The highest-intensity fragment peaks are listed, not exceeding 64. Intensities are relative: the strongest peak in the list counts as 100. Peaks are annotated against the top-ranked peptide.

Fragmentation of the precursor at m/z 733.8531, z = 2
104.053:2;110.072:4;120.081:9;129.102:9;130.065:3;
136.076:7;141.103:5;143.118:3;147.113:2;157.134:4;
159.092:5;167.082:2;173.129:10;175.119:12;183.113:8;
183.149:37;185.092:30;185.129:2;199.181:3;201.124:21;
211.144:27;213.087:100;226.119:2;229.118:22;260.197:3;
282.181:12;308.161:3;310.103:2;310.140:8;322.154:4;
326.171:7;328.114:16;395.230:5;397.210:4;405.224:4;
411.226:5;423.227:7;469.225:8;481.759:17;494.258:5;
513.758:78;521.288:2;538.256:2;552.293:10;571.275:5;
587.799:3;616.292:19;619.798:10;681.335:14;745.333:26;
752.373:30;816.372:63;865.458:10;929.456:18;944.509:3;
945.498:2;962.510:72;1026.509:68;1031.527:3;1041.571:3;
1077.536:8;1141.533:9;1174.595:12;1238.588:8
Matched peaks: internal DP (213.09); y8^2+ (513.76); y8-64 (962.51); y8 (1026.51); y6 (816.37); internal PL-28 (183.15); y6-64 (752.37); internal DP-28 (185.09); internal PL (211.14); y5 (745.33); b2 (229.12); a2 (201.12); y4 (616.29); y7 (929.46); y8-64^2+ (481.76); internal DPD (328.11); y5-64 (681.34); y1 (175.12); y10-64 (1174.60); internal PLA (282.18); y10^2+ (619.80); y4-64 (552.29); y7-64 (865.46); imm(F) (120.08); y9 (1141.53); internal PDP (310.14); y9-64 (1077.54); y10 (1238.59); y3 (469.23); internal PDPL (423.23); b3 (326.17); internal PLAE (411.23); internal PDPLA (494.26); y9^2+ (571.28); y2 (322.15); internal DPLA (397.21); internal LA-28 (157.13); y3-64 (405.22); y10-64^2+ (587.80); b3-18 (308.16); internal LA (185.13); imm(M) (104.05); b5 (538.26)
Ranked matches: {"IDPDPLAEFFM(+15.99)R": "secure, 99%"}
Modifications: oxidation on M11 | Formula: C67H99N15O20S | Calculated mass: 1465.6912 Da | Precursor mass error: +0.3 ppm | Share of listed intensity explained: 91% | Bonds covered: 10 of 11 | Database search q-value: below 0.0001 | Neutral mass: 1465.692 Da

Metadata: The sample is from Frankia alni ACN14a. The sample: strain: ACN14a. Protease for the digest: trypsin. The spectra were recorded on Q Exactive.